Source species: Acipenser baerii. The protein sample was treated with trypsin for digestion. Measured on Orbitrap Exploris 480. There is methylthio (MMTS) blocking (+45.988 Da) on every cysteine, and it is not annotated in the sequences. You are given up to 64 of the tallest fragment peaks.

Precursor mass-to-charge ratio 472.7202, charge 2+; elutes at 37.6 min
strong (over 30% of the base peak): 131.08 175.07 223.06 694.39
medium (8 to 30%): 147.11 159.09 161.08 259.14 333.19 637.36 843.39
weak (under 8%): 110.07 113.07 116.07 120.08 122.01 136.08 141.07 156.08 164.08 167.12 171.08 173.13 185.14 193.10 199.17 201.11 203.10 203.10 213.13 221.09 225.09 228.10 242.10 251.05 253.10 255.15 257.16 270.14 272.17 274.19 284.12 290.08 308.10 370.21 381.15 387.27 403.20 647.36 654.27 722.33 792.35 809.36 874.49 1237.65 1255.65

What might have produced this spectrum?
TCGYSLVR
Reliability: 0.98

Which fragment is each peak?
274.19 [y2], 387.27 [y3], 694.39 [y6], 843.39 [y7], 251.05 [b2], 257.16 [y2-NH3], 223.06 [a2], 136.08 [imm Y]

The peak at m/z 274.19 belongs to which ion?
The peak at m/z 274.19 is assigned to y2, which represents the last 2 residues (VR), charge 1+.

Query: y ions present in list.
y2, y3, y6 and y7.